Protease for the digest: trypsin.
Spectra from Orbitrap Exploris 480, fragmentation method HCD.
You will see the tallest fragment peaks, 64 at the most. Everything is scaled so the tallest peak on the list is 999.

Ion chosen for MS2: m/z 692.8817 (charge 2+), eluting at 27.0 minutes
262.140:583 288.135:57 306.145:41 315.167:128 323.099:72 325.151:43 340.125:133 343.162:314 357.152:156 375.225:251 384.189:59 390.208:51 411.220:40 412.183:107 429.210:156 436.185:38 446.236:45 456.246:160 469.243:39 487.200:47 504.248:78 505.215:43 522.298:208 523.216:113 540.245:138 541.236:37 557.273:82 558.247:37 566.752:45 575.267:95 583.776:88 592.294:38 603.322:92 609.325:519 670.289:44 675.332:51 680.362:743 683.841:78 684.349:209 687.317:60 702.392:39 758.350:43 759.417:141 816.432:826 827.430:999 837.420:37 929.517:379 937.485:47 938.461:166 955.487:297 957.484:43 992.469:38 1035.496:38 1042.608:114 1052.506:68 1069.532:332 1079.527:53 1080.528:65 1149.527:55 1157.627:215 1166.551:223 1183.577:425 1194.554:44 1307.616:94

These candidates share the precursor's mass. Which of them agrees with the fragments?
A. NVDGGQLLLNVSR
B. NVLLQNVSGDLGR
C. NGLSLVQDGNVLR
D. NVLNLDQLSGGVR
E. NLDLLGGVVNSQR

Selected: E, NLDLLGGVVNSQR. Matched fragment ions of the b and y series: 0 for A, 0 for B, 1 for C, 0 for D and 11 for E.

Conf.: near certain, 99%
Marked peaks: [(390.208, "y3"), (504.248, "y4"), (603.322, "y5"), (702.392, "y6"), (759.417, "y7"), (816.432, "y8"), (929.517, "y9"), (1042.608, "y10"), (1157.627, "y11"), (343.162, "b3"), (456.246, "b4"), (325.151, "b3-H2O"), (609.325, "b6-NH3"), (315.167, "a3")]
Looks chimeric with: SLNNQFASFIDK/2 at m/z 692.35, with y2 262.140, y3 375.225, b4 429.210, b5 557.273, y6 680.362, y7 827.430, y8 955.487, y9 1069.532, y10 1183.577